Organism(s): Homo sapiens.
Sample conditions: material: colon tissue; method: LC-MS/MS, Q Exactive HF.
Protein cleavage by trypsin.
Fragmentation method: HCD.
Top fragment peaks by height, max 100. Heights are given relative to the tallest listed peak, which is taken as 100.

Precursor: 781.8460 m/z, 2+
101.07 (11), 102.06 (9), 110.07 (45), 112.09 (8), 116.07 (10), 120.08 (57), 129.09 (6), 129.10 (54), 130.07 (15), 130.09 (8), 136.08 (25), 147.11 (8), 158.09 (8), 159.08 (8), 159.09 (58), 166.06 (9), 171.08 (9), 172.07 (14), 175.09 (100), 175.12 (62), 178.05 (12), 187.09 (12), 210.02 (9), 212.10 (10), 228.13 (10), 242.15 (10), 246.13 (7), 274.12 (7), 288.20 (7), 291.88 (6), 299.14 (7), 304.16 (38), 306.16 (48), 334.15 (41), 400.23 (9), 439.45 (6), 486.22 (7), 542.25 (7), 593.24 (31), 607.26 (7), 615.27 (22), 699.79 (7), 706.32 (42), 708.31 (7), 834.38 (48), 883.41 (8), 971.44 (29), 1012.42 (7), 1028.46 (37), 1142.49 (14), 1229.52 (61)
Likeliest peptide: FWSNGHQLC[+57.0215]EER
Confidence in the match: confident
Also possible: none close
Theoretical neutral mass: 1561.6732 Da; Share of listed intensity explained: 66%; Cleavages seen: 10 of 11; Protein: Nonsense-mediated mRNA decay factor SMG8 (SMG8, Q8ND04); Residues: 558-569; Species: Homo sapiens; Residues whose order the peaks leave open: C9-E10
Interpreted peaks:
175.12  y1
304.16  y2
593.24  y4
706.32  y5
834.38  y6
971.44  y7
486.22  y7²⁺
1028.46  y8
1142.49  y9
1229.52  y10
615.27  y10²⁺
708.31  y11²⁺
334.15  b2
158.09  y1-NH3
699.79  y11-NH3²⁺
306.16  a2
172.07  internal-NG
242.15  internal-QL
274.12  internal-WS
101.07  immonium Q
102.06  immonium E
110.07  immonium H
112.09  immonium R-NH3
120.08  immonium F
159.09  immonium W